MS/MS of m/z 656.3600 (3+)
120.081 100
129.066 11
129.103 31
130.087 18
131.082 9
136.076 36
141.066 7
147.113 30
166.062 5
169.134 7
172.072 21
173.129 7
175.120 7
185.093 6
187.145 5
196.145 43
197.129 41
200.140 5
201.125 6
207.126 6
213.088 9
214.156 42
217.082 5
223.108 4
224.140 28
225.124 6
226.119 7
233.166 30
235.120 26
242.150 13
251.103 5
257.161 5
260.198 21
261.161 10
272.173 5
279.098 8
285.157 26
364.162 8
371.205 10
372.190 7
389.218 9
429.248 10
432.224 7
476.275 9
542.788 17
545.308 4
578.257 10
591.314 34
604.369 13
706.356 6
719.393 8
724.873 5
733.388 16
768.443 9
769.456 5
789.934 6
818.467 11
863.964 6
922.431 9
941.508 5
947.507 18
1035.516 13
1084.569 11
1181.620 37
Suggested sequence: QLFIGNLPHEVDKSELK [firm]
Chemical formula: C89H143N23O27
Theoretical neutral mass: 1966.0524 Da
Mass error: +2.9 ppm
Bonds covered: 12 of 16
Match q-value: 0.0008
Organism: Homo sapiens
Measured neutral mass: 1966.058 Da
Termini: one end was not made by the enzyme
Identified fragments:
120.081 100 imm F
129.066 11 ?
129.103 31 y1-H2O+
130.087 18 y1-NH3+
131.082 9 ?
136.076 36 ?
141.066 7 ?
147.113 30 y1+
166.062 5 ?
169.134 7 ?
172.072 21 internal-GN
173.129 7 ?
175.120 7 ?
185.093 6 ?
187.145 5 ?
196.145 43 ?
197.129 41 ?
200.140 5 ?
201.125 6 ?
207.126 6 internal-PH-CO
213.088 9 ?
214.156 42 a2+
217.082 5 internal-SE
223.108 4 ?
224.140 28 b2-H2O+
225.124 6 b2-NH3+
226.119 7 ?
233.166 30 internal-LF-CO
235.120 26 internal-PH
242.150 13 b2+
251.103 5 ?
257.161 5 ?
260.198 21 y2+
261.161 10 internal-LF
272.173 5 ?
279.098 8 ?
285.157 26 internal-IGN
364.162 8 internal-PHE
371.205 10 b3-H2O+
372.190 7 b3-NH3+
389.218 9 b3+
429.248 10 ?
432.224 7 internal-FIGN
476.275 9 y4+
542.788 17 y9++
545.308 4 ?
578.257 10 internal-PHEVD
591.314 34 y10++
604.369 13 y5+
706.356 6 internal-PHEVDK
719.393 8 y6+
724.873 5 y13-NH3++
733.388 16 y13++
768.443 9 b7-H2O+
769.456 5 ?
789.934 6 y14++
818.467 11 y7+
863.964 6 ?
922.431 9 ?
941.508 5 ?
947.507 18 y8+
1035.516 13 ?
1084.569 11 y9+
1181.620 37 y10+

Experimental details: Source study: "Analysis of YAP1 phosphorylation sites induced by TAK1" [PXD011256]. Biological source: Homo sapiens. Anti-Flag immunoprecipitation of YAP from transfected HEK293T cells, trypsin digestion 16 h, C18 ZipTip desalting; nano-LC (Easy nLC, 12 cm C18 1.9 µm column) on LTQ Orbitrap Elite; label-free phosphosite quantitation by extracted ion chromatograms. Experimental condition: strain: HEK293T; material: cells; genotype: Flag-YAP with HA-TAK1 overexpression; extract: anti-Flag immunoprecipitate (YAP). The digestion used trypsin. The instrument was LTQ Orbitrap Elite, and the fragmentation method was HCD.